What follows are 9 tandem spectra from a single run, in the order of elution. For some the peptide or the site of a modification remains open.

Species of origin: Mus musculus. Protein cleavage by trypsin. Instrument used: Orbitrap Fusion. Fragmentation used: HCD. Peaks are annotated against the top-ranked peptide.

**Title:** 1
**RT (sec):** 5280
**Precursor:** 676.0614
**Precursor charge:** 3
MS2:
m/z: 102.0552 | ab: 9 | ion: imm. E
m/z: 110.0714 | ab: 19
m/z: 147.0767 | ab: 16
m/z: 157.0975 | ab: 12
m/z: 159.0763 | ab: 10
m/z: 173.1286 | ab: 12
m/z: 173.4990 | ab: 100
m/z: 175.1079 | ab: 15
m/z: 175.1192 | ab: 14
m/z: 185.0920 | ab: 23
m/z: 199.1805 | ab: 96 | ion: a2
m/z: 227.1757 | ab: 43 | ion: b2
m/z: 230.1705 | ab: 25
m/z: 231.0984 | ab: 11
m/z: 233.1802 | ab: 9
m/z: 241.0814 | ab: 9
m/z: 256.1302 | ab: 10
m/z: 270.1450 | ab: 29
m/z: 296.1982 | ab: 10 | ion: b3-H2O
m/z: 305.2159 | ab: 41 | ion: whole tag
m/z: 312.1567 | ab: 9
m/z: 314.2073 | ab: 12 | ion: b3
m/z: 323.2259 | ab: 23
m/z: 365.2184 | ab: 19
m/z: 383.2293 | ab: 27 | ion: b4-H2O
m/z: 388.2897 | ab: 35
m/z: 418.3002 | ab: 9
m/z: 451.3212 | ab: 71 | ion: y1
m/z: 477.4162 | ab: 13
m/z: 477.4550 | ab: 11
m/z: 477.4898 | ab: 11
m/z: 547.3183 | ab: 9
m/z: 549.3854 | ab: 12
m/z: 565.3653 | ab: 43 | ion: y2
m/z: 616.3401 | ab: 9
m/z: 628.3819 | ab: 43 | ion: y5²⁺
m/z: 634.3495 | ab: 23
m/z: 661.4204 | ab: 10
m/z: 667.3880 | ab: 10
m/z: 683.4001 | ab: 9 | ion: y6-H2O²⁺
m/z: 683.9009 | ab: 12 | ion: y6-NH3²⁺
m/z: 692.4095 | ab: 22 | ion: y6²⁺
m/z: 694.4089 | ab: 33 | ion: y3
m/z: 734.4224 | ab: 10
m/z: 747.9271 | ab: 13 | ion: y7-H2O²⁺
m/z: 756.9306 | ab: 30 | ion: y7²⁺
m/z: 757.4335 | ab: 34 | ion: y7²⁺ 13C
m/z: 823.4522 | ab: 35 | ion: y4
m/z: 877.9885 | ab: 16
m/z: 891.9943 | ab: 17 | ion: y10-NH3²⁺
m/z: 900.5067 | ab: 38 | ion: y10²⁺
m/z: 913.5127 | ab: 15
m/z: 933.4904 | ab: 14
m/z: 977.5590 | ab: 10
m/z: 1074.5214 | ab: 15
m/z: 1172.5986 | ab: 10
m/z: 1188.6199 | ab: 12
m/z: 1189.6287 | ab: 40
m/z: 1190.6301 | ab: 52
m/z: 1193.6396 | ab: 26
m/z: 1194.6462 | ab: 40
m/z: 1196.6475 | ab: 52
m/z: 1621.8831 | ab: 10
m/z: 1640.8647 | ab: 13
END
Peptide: IISSIEQK(tmtpro)EENK(tmtpro), probability 99%

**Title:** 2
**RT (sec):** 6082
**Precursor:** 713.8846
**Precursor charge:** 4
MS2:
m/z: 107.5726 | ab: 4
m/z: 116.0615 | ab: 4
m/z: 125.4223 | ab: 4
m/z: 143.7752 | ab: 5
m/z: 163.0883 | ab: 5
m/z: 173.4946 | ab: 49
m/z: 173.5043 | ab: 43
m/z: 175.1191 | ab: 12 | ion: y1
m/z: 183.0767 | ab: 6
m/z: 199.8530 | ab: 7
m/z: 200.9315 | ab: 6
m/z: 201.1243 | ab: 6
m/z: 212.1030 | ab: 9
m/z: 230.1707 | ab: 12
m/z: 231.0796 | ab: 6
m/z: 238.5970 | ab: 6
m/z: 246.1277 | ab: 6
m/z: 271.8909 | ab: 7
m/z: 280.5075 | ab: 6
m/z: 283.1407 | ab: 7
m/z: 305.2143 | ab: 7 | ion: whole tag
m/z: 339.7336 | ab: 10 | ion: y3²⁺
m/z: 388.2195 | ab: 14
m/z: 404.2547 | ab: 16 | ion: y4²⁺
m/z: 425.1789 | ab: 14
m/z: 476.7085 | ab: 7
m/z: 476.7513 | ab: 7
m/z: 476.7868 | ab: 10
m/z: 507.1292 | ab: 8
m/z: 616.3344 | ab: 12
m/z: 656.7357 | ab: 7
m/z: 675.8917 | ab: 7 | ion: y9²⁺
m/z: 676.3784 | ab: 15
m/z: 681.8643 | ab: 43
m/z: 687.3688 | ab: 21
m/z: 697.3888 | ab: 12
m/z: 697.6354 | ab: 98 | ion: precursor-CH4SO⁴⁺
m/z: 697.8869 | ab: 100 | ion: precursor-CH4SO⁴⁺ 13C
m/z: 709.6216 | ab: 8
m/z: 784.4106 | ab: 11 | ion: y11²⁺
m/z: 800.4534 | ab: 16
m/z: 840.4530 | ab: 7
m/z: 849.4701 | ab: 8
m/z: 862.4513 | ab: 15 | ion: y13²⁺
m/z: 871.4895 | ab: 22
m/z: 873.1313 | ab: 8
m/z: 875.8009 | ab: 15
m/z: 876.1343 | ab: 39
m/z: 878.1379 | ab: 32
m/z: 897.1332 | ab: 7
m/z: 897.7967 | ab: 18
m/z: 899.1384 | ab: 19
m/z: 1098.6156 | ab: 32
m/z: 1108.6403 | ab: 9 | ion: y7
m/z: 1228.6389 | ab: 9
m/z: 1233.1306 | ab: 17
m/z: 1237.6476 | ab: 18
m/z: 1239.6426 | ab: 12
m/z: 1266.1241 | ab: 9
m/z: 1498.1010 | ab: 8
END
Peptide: (tmtpro)-K(tmtpro)M(ox)EDGVGC(cam)LETAEEAK(tmtpro)R picked at isotope +1, probability 80%; something unlisted, probability 20%

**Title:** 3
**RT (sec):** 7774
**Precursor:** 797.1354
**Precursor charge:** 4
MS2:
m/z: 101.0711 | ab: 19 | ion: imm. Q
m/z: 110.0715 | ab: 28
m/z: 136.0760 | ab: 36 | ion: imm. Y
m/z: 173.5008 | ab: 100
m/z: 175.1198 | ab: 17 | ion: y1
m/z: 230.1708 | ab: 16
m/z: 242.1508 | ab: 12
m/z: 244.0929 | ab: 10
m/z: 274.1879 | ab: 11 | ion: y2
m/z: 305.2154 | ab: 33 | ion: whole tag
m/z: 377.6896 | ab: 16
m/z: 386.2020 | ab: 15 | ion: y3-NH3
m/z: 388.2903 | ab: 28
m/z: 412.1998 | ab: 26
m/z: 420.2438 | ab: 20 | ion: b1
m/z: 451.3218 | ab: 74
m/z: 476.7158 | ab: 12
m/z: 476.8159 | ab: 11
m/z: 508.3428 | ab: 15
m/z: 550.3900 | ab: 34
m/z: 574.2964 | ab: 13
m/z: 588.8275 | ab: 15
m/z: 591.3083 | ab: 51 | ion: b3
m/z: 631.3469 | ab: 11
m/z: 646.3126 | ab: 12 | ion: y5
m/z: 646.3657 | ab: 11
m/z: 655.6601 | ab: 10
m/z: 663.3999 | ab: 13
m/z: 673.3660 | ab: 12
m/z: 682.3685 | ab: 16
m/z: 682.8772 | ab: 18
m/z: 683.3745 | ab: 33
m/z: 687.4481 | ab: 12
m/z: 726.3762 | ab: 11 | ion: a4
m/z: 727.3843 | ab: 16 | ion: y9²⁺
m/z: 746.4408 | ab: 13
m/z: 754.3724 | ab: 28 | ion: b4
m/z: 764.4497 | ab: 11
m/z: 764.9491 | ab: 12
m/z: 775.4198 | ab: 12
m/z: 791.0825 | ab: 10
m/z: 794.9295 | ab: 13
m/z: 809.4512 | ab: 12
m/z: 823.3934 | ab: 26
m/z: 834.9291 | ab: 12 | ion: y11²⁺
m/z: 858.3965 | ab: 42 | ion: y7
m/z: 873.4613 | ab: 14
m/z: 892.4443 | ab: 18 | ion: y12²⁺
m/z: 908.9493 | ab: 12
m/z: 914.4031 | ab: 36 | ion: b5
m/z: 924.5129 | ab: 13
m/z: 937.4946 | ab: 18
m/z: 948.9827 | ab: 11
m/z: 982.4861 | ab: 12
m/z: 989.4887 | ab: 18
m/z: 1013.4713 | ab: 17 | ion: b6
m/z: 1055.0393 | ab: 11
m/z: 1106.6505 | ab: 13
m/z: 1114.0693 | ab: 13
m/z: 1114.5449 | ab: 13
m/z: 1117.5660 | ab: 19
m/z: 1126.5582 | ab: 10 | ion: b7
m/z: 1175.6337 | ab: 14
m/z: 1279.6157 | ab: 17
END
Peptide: (tmtpro)-N(deam)GNYC(cam)VLQM(ox)DQSYK(tmtpro)PDENEVR picked at isotope +1, probability 65%; something unlisted, probability 35%

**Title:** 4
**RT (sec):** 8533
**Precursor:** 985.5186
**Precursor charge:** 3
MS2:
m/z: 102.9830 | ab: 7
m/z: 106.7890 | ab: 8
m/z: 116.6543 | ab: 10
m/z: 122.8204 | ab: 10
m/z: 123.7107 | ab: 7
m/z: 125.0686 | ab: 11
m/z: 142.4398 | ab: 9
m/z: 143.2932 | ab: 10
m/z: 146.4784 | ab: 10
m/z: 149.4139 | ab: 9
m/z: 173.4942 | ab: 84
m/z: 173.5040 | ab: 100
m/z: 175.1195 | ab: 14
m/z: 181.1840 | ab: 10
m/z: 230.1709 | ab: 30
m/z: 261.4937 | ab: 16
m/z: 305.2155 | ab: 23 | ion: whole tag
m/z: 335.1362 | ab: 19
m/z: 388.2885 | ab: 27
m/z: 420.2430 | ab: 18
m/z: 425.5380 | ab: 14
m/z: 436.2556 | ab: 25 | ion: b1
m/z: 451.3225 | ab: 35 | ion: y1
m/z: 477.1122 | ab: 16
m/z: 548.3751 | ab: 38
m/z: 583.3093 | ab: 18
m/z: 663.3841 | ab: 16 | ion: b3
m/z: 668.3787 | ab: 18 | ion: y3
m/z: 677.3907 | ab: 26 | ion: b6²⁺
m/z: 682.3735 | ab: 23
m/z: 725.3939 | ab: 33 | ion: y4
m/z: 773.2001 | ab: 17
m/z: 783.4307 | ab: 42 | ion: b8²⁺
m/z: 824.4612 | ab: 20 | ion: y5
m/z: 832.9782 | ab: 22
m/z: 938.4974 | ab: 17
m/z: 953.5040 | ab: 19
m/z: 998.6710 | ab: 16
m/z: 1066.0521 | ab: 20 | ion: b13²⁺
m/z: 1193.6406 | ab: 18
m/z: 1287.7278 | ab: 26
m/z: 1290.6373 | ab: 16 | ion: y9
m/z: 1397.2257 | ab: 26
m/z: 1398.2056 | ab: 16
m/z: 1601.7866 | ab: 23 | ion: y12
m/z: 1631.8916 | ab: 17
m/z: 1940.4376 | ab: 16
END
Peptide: (tmtpro)-MQVEEK(tmtpro)PDVTYSDVGGC(cam)K(tmtpro), probability 99%

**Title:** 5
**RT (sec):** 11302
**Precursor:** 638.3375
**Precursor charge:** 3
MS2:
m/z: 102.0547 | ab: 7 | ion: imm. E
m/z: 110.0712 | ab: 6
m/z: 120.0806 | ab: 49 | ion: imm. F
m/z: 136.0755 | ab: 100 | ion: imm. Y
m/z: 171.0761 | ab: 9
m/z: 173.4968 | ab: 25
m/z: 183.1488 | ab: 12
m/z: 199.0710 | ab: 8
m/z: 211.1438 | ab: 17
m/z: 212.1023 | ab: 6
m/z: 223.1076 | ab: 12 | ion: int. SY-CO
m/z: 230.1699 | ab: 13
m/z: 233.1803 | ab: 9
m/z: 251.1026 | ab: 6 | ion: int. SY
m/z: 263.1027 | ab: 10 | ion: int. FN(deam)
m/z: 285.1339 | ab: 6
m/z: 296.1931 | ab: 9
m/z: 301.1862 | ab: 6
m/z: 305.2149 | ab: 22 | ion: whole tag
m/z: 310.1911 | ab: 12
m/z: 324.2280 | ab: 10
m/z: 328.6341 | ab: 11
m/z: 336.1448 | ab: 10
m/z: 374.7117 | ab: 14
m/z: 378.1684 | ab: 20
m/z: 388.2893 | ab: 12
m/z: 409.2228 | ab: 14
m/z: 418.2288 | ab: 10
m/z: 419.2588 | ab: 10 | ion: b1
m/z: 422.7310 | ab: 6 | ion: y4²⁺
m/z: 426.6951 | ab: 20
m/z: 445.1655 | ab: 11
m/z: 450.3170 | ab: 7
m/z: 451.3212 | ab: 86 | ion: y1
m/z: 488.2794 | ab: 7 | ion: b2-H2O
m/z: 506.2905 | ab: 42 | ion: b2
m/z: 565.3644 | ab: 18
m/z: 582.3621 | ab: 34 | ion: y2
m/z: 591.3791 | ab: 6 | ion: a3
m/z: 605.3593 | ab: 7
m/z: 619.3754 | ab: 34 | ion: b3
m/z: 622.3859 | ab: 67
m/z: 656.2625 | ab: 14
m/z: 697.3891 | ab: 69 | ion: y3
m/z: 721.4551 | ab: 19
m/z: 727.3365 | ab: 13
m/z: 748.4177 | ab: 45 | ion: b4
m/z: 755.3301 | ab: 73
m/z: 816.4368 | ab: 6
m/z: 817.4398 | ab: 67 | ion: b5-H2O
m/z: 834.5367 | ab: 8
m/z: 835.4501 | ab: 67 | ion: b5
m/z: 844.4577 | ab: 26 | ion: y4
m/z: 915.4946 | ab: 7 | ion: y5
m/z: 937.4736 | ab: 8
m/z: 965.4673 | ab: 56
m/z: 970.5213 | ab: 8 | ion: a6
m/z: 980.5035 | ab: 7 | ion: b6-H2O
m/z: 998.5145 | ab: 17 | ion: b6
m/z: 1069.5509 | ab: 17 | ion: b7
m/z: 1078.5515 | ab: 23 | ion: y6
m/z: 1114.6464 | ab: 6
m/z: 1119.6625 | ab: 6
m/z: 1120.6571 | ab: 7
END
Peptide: (tmtpro)-NSLESYAFN(deam)MK(tmtpro), probability 99%

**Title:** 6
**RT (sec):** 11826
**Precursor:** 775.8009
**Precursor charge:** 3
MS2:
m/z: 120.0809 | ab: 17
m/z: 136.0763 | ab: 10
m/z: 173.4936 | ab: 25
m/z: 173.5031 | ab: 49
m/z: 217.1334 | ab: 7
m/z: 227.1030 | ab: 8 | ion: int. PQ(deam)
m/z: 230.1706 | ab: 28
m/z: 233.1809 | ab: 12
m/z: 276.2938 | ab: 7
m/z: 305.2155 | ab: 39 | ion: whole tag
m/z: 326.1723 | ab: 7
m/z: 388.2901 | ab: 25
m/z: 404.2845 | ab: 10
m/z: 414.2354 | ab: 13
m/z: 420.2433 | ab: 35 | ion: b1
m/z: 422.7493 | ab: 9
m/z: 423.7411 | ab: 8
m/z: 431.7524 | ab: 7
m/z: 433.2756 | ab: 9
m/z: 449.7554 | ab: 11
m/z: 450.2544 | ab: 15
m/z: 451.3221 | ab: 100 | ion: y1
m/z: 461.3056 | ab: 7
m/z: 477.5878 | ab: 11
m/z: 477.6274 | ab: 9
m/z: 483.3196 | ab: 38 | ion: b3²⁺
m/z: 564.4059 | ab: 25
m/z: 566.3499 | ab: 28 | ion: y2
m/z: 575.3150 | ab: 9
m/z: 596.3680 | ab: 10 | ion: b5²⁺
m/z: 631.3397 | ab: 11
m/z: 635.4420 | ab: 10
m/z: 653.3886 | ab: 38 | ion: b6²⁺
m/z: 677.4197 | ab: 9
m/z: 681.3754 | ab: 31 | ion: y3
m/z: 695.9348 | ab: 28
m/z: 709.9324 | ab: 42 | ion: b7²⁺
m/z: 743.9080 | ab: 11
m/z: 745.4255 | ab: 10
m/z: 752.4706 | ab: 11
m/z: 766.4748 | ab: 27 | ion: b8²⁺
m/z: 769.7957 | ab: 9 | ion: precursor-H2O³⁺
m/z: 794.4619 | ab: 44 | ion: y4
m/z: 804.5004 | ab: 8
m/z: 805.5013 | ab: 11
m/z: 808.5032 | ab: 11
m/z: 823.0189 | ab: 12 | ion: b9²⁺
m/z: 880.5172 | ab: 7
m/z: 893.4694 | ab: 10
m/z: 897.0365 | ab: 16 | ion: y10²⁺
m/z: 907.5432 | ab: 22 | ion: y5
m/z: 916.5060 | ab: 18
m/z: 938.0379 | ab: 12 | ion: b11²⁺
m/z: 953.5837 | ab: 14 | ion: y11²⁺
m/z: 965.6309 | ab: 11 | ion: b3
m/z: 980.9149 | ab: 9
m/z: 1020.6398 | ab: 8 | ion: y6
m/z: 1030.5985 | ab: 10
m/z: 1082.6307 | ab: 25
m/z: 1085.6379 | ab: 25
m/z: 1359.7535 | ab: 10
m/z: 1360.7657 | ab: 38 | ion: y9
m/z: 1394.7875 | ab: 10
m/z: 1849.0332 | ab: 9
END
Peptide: (tmtpro)-DLK(tmtpro)PQ(deam)NLLIDDK(tmtpro), probability 85%; (tmtpro)-DLK(tmtpro)PQN(deam)LLIDDK(tmtpro), probability 10%
The fragments leave the site open.

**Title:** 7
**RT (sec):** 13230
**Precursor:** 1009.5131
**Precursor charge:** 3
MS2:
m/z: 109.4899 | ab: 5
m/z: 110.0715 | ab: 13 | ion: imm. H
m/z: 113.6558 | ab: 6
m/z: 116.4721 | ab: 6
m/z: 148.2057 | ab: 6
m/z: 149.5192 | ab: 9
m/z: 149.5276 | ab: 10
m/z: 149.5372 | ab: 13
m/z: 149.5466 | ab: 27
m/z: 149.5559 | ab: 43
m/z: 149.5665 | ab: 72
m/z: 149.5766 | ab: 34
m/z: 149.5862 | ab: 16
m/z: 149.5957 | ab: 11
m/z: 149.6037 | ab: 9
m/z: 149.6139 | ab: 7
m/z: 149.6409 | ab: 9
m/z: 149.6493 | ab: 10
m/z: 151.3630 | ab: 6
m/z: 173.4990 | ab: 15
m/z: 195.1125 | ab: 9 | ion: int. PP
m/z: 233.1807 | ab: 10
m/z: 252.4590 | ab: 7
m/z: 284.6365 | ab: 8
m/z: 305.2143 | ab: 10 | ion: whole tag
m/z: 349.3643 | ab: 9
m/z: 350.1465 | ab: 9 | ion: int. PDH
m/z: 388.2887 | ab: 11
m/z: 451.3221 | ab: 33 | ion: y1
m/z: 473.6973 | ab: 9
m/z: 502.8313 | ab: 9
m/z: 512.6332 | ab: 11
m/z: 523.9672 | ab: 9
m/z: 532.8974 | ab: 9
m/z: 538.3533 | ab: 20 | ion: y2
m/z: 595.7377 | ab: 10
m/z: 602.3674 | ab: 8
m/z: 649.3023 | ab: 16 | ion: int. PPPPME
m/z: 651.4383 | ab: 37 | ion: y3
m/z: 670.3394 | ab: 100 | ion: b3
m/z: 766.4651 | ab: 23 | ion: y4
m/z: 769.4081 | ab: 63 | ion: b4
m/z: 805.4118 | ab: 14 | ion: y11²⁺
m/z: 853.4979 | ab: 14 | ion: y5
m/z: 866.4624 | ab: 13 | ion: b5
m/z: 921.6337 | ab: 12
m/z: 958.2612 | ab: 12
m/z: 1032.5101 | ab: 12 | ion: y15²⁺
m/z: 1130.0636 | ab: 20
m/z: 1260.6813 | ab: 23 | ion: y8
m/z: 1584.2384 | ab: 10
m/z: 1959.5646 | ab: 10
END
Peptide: (tmtpro)-SYDVPPPPMEPDHPFYSN(deam)ISK(tmtpro), probability 99%

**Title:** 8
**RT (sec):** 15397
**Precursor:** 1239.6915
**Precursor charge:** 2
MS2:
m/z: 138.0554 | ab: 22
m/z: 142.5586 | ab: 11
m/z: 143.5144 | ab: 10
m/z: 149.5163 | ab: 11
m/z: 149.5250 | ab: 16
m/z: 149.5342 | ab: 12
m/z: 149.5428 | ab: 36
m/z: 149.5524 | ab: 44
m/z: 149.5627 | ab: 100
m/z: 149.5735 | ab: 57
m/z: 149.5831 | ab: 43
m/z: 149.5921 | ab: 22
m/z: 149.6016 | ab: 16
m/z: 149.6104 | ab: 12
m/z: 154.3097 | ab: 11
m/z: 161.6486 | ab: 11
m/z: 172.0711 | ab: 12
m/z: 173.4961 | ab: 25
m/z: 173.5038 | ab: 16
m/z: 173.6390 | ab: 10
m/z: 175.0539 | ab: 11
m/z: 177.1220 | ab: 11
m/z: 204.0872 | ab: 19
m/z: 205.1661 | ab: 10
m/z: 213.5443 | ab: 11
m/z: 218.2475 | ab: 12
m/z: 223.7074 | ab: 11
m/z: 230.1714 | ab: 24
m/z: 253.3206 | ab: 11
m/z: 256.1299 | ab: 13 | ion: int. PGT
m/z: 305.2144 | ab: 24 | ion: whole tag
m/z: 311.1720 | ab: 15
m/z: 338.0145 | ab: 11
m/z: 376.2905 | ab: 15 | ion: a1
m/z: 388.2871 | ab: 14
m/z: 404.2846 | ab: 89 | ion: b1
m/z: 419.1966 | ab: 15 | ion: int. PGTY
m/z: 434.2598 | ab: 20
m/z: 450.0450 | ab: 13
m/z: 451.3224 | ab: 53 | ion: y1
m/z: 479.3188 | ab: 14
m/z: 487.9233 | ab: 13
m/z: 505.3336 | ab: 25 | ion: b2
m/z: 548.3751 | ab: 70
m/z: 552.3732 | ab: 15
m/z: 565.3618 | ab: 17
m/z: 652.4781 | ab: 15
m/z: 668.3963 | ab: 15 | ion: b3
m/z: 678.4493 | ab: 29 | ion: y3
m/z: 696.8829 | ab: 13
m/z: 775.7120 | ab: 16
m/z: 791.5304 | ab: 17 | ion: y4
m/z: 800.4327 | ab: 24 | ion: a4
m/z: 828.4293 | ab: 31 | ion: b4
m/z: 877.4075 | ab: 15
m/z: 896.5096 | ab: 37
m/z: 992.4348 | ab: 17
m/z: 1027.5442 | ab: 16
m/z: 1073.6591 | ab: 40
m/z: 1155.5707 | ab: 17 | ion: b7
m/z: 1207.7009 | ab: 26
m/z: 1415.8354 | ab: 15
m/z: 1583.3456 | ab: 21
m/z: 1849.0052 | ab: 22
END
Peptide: (tmtpro)-VTYC(cam)PTEPGTYIINIK(tmtpro) picked at isotope +1, probability 98%

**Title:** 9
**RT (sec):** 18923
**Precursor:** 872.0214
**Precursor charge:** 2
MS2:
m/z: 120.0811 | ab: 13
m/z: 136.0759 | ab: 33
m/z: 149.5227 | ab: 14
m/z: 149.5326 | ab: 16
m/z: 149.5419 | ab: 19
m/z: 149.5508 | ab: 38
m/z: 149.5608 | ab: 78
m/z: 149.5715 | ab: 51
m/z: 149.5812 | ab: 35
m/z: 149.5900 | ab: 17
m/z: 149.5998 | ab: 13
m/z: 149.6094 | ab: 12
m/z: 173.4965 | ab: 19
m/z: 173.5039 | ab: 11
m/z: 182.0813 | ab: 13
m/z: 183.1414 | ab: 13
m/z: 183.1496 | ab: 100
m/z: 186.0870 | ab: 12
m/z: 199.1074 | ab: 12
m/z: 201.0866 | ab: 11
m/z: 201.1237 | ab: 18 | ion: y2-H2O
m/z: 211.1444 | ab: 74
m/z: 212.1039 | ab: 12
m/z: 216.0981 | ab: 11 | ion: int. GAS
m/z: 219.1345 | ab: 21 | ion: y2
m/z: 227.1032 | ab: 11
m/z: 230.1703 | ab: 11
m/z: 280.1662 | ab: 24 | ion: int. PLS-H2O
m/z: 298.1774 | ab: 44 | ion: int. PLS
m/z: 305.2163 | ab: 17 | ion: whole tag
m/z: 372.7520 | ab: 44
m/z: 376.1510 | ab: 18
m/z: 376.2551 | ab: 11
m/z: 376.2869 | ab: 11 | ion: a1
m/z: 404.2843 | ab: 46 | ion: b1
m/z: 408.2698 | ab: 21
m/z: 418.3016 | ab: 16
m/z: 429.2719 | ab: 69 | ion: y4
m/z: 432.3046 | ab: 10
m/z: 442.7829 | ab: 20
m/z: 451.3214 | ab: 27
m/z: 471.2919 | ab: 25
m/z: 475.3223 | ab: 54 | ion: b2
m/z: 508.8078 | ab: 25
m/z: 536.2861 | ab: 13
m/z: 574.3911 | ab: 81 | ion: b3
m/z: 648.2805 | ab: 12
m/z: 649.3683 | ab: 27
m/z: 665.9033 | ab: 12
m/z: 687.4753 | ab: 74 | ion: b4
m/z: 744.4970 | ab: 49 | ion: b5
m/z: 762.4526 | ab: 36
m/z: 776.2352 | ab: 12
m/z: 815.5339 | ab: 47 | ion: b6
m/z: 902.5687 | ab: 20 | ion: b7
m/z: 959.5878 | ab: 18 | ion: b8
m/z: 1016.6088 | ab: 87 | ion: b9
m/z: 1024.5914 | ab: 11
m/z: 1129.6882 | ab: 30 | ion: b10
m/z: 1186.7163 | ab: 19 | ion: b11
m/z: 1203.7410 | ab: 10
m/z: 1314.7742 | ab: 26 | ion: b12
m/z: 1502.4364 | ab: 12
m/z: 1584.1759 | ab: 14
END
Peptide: (tmtpro)-VAVLGASGGIGQPLSL, probability 99%